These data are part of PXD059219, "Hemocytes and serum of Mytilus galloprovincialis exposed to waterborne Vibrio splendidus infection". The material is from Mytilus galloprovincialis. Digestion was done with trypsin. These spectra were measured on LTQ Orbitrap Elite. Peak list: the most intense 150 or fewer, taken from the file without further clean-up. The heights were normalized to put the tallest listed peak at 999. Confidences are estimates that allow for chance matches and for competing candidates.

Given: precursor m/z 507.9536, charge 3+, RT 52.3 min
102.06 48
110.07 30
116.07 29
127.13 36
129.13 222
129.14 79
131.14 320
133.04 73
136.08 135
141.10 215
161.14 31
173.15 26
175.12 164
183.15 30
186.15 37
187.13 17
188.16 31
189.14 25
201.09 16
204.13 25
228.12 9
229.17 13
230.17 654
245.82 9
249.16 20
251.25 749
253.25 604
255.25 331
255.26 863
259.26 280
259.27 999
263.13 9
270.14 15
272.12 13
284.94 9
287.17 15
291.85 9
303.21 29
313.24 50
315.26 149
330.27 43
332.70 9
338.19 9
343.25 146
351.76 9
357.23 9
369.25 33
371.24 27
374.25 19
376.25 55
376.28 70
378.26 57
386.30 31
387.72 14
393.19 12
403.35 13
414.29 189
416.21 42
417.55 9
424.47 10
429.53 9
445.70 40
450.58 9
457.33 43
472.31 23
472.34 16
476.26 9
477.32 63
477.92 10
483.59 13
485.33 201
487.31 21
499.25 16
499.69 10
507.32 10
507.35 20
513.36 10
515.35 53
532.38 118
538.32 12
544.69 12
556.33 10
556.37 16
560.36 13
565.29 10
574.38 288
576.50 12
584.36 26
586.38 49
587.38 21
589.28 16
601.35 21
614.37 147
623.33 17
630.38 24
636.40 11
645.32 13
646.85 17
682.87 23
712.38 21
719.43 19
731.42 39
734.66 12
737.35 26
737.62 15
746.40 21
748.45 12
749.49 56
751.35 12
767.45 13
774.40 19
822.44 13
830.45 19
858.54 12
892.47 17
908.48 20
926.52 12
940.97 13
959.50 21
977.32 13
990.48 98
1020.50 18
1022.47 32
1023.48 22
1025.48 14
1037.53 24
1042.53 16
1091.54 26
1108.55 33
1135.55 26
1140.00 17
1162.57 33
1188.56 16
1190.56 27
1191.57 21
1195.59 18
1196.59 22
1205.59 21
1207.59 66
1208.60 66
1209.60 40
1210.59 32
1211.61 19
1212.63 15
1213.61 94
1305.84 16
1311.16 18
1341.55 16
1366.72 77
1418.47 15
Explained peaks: 102.06 imm. E, 127.13 tag reporter, 129.13 tag reporter, 129.14 tag reporter, 131.14 tag reporter, 133.04 imm. C(cam), 175.12 y1, 230.17 tag ion, 315.26 a1, 343.25 b1, 386.30 a2, 414.29 b2, 457.33 a3, 485.33 b3, 515.35 y2-NH3, 532.38 y2, 586.38 a4, 587.38 a4+i, 614.37 b4, 630.38 y3-NH3, 731.42 y4-NH3, 746.40 a5, 748.45 y4, 774.40 b5, 908.48 y5, 990.48 b7, 1020.50 y6-NH3, 1037.53 y6, 1091.54 y7-NH3, 1108.55 y7, 1162.57 y8-NH3
Rank 1: [TMT6plex]-LAAEC[Carbamidomethyl]TDK[TMT6plex]R
Certainty: 99%
Modified residues: a TMT 6/10/11-plex tag on the N-terminus, carbamidomethylation on C5 and a TMT 6/10/11-plex tag on K8
Bonds covered: 7 of 8
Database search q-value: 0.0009
Precursor neutral mass: 1520.839 Da